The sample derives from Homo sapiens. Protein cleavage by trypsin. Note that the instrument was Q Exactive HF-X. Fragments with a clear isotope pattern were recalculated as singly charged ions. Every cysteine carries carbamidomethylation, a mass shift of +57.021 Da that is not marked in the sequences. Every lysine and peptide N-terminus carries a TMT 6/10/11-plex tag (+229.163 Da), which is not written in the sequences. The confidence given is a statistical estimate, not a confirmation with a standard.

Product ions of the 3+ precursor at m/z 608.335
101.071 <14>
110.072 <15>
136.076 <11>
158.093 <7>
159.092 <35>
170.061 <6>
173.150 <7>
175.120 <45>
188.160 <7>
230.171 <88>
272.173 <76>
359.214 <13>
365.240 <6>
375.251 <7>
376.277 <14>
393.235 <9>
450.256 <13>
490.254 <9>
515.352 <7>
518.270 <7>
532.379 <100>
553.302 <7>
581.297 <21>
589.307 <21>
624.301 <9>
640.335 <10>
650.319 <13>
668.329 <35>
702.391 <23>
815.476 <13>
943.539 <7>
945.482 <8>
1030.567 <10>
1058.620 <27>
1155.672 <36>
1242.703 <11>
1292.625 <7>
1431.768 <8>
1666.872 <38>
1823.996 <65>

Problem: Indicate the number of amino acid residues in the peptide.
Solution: Residue count: 13.

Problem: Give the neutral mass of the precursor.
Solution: The calculation (m/z − 1.00728) × 3 returns 1821.983 Da.

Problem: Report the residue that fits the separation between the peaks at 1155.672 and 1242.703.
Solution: With a residue mass of 87.032, serine (S) matches the gap of 87.031.

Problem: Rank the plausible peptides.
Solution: YGMSPPGSVADKR
Estimated confidence: almost certain, 99%

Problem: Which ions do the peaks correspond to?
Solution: 175.120 [y1] | 532.379 [y2] | 1058.620 [y8] | 1155.672 [y9] | 1242.703 [y10] | 393.235 [b1] | 450.256 [b2] | 581.297 [b3] | 668.329 [b4] | 158.093 [y1-NH3] | 515.352 [y2-NH3] | 650.319 [b4-H2O] | 365.240 [a1] | 553.302 [a3] | 640.335 [a4] | 136.076 [immonium Y] | 230.171 [tag ion]